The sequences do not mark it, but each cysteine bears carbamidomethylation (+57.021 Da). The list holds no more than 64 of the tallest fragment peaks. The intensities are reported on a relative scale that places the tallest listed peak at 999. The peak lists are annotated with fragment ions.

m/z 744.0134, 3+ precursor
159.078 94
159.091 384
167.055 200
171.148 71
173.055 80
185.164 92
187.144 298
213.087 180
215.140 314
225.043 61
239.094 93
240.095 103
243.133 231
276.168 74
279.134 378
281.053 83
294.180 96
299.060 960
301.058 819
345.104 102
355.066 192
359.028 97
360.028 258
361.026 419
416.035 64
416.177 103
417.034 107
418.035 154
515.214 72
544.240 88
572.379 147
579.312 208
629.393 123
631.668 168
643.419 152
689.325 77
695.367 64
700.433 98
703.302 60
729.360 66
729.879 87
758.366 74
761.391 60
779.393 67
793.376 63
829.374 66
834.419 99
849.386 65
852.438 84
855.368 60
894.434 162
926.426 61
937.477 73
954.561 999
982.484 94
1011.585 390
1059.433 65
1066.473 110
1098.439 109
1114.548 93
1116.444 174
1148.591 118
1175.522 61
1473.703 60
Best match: unidentified
Neutral mass: 2229.018 Da

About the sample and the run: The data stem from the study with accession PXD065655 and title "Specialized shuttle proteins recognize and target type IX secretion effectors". Organism(s): Flavobacterium johnsoniae. Experimental condition: strain: CJ1827 (streptomycin-resistant derivative of ATCC 17061); material: cell lysate; medium: Casitone Yeast Extract (CYE); extract: anti-GFP co-immunoprecipitation after DSSO cross-linking. Digestion was done with trypsin. The mass spectrometer used for acquisition was Q Exactive Plus. Multiply charged fragments may be listed at their singly charged m/z, since the data were charge-deconvoluted.